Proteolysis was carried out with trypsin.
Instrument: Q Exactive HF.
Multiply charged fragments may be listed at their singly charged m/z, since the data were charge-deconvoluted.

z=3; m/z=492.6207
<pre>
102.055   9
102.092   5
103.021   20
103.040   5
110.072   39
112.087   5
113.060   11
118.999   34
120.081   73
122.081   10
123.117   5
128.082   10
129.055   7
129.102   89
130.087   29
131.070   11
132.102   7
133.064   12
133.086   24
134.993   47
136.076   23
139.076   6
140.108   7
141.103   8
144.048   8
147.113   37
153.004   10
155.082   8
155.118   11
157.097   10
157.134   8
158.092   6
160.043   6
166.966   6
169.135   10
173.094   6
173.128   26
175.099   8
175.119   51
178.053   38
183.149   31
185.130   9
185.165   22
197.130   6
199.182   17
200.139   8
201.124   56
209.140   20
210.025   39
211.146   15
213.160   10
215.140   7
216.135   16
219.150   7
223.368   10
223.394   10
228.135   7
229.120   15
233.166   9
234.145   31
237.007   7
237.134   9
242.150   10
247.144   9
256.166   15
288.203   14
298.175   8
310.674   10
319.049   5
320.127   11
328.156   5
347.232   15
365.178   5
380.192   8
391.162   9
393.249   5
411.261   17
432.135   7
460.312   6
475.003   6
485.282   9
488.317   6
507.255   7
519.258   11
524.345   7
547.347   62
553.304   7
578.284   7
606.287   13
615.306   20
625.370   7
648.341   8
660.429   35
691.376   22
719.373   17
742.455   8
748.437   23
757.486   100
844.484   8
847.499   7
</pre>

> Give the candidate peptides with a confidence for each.
LSKDGFAPLSLISK
Conf.: very high

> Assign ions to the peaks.
120.081 [Imm-F]; 129.102 [y1-H2O]; 130.087 [y1-NH3]; 147.113 [y1]; 173.128 [a2]; 201.124 [b2]; 216.135 [y2-H2O]; 234.145 [y2]; 298.175 [int PLS]; 320.127 [int DGF]; 347.232 [y3]; 391.162 [int DGFA]; 411.261 [int PLSL]; 460.312 [y4]; 524.345 [int PLSLI]; 547.347 [y5]; 648.341 [b6]; 660.429 [y6]; 691.376 [a7]; 719.373 [b7]; 757.486 [y7]

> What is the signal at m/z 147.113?
Peak m/z 147.113 -> y1: the last residue (K), charge 1+.

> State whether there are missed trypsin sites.
Count: 1. Location: after K3.

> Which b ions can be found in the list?
b2, b6 and b7.